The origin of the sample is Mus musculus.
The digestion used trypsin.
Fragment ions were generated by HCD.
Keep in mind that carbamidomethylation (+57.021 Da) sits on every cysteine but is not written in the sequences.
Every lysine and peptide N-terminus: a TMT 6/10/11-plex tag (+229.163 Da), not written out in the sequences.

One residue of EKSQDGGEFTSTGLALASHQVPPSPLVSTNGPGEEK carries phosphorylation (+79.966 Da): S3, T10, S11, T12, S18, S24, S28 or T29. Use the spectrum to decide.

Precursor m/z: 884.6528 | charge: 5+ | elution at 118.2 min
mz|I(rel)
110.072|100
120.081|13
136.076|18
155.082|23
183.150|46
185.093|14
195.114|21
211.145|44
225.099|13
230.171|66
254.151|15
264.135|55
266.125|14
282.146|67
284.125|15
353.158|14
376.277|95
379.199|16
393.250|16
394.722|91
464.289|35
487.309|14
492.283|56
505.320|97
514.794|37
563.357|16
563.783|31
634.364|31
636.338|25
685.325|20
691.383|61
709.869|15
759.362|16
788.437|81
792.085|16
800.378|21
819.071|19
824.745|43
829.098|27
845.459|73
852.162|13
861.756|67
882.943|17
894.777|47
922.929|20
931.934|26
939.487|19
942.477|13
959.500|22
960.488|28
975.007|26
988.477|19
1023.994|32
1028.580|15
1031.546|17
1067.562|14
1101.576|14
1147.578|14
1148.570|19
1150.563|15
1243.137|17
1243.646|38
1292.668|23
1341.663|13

The modification sits at S3, so the peptide is EKS(ph)QDGGEFTSTGLALASHQVPPSPLVSTNGPGEEK. S3 fits b5++ at 563.783 and b8++ at 685.325; the alternative, T10, fails to. b5++ at 563.783 and b8++ at 685.325 can be matched with the modification on S3, but not with it on S11. It is S3, and not T12, that fits b5++ at 563.783 and b8++ at 685.325.

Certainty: 0.99
Explained peaks: {"376.277": "y1+", "505.320": "y2+", "634.364": "y3+", "691.383": "y4+", "788.437": "y5+", "394.722": "y5++", "845.459": "y6+", "959.500": "y7+", "1147.578": "y9+", "563.783": "b5++", "685.325": "b8++", "931.934": "b13++", "988.477": "b14++", "1023.994": "b15++", "819.071": "b19+++", "861.756": "b20+++", "1341.663": "b21++", "894.777": "b21+++", "487.309": "y2-H2O+", "942.477": "y7-NH3+", "393.250": "b3-H3PO4++", "1028.580": "b5-H3PO4+", "514.794": "b5-H3PO4++", "636.338": "b8-H3PO4++", "709.869": "b9-H3PO4++", "800.378": "b10-H2O++", "882.943": "b13-H3PO4++", "922.929": "b13-H2O++", "939.487": "b14-H3PO4++", "975.007": "b15-H3PO4++", "1031.546": "b16-H3PO4++", "1150.563": "b18-H2O++", "1243.137": "b20-H3PO4++", "1292.668": "b21-H3PO4++", "155.082": "int GP", "183.150": "int PL-CO", "185.093": "int PS", "195.114": "int PP", "211.145": "int PL", "225.099": "int SH", "264.135": "int PPS-H2O", "266.125": "int HQ", "282.146": "int PPS", "284.125": "int PGE", "353.158": "int SHQ", "379.199": "int PPSP", "492.283": "int PPSPL", "110.072": "Imm-H", "120.081": "Imm-F", "230.171": "tag ion", "1243.646": "b20-H3PO4++ isotope"}